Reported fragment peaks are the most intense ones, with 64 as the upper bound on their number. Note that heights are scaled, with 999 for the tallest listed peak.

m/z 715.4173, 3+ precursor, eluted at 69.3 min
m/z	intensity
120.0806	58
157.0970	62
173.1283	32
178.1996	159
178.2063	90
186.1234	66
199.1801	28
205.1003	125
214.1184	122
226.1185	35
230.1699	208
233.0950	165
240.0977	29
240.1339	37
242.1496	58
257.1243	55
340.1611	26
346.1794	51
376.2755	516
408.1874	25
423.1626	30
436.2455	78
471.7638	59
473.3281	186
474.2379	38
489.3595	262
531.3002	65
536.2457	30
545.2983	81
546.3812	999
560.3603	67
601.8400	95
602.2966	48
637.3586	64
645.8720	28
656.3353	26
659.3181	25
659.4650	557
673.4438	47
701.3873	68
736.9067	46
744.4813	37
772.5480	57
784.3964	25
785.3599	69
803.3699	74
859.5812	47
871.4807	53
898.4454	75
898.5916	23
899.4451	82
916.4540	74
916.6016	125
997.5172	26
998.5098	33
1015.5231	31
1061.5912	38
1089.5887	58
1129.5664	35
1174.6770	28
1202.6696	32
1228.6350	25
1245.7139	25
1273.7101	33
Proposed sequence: TMIQQGGSIVNVGSIIGLK(tmt) (0.99)
Error: +2.9 ppm; Explained intensity: 69%; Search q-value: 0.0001; From protein: 3-oxoacyl-[acyl-carrier-protein] reductase (Cbr4, Q91VT4); Neutral mass: 2143.230 Da; Residues whose order the peaks leave open: T1-M2, G7-S8
Marked peaks: y1 = 376.28; y2 = 489.36; y3 = 546.38; y4 = 659.47; y5 = 772.55; y6 = 859.58; y7 = 916.60; b2 = 233.10; b3 = 346.18; b4 = 474.24; b5 = 602.30; b6 = 659.32; b8 = 803.37; b9 = 916.45; b10 = 1015.52; b11 = 1129.57; b12 = 1228.64; y7-H2O = 898.59; b8-H2O = 785.36; b9-H2O = 898.45; b10-H2O = 997.52; a2 = 205.10; int. VG = 157.10; int. VN-CO = 186.12; int. VN = 214.12; int. IQ = 242.15; int. QQ = 257.12; cleaved tag = 230.17; b9-H2O M+1 = 899.45

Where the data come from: Taxon: Mus musculus. Experimental condition: run type: fraction series; material: liver; genotype: Hlcs floxed; time: 24 h fasted; tmt mix: eGFP-injected control and iCre-injected Hlcs liver knockout; fraction: 11. Protease for the digest: trypsin. Data were collected with HCD fragmentation on Orbitrap Fusion Lumos.